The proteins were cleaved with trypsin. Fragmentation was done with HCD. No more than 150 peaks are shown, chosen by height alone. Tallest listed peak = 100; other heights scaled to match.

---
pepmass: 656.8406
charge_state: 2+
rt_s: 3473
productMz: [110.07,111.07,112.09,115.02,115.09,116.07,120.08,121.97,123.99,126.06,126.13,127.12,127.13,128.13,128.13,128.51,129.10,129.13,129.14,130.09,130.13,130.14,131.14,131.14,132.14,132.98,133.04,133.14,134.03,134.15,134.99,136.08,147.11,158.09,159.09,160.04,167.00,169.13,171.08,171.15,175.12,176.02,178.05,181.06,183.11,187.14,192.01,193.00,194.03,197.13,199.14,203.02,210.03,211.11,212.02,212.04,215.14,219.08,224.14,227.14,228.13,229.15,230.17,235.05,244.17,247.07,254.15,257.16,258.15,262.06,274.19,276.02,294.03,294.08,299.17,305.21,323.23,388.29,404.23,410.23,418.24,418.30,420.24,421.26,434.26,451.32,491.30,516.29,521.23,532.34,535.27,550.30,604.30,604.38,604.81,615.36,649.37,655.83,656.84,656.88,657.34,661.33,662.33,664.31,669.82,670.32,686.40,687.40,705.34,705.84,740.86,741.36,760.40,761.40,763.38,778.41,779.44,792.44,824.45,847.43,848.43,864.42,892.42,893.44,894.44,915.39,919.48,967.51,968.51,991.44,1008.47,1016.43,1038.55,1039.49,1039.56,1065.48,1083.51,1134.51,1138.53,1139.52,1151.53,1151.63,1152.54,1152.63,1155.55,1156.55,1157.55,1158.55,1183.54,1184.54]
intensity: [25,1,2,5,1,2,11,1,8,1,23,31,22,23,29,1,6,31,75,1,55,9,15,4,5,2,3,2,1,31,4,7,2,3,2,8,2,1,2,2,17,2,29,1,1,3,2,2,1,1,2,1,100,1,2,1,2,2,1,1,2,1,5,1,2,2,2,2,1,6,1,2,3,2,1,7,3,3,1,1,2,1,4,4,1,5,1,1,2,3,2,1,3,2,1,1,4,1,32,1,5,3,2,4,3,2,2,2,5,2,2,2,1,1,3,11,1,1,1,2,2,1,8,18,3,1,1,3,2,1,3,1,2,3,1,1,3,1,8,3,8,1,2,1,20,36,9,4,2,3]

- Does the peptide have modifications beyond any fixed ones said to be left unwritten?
  Yes, this peptide carries a TMTpro tag on the N-terminus and deamidation on N1.

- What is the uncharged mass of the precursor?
  First m/z − 1.00728, then × 2: 1311.667 Da.

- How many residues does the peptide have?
  Length: 8 residues.

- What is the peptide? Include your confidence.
  [TMTpro]-N[Deamidated]DEVEFVR 0.99

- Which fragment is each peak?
  y1 = 175.12 | y2 = 274.19 | y3 = 421.26 | y4 = 550.30 | y5 = 649.37 | y6 = 778.41 | y7 = 893.44 | b1 = 420.24 | b2 = 535.27 | b3 = 664.31 | b4 = 763.38 | b5 = 892.42 | b6 = 1039.49 | y1-NH3 = 158.09 | y2-NH3 = 257.16 | y3-NH3 = 404.23 | y6-H2O = 760.40 | a5 = 864.42 | precursor(2+) = 656.84 | imm R-NH3 = 112.09 | imm F = 120.08 | tag ion = 305.21 | reporter ion = 126.13 | reporter ion = 127.12 | reporter ion = 127.13 | reporter ion = 128.13 | reporter ion = 128.13 | reporter ion = 129.13 | reporter ion = 129.14 | reporter ion = 130.13 | reporter ion = 130.14 | reporter ion = 131.14 | reporter ion = 131.14 | reporter ion = 132.14 | reporter ion = 133.14 | reporter ion = 134.15 | precursor(2+) iso1 = 657.34 | y7 iso1 = 894.44

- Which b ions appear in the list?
  b1, b2, b3, b4, b5 and b6.

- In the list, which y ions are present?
  y1, y2, y3, y4, y5, y6 and y7.

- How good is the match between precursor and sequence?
  The calculated m/z is 656.8388, so the error is +2.7 ppm.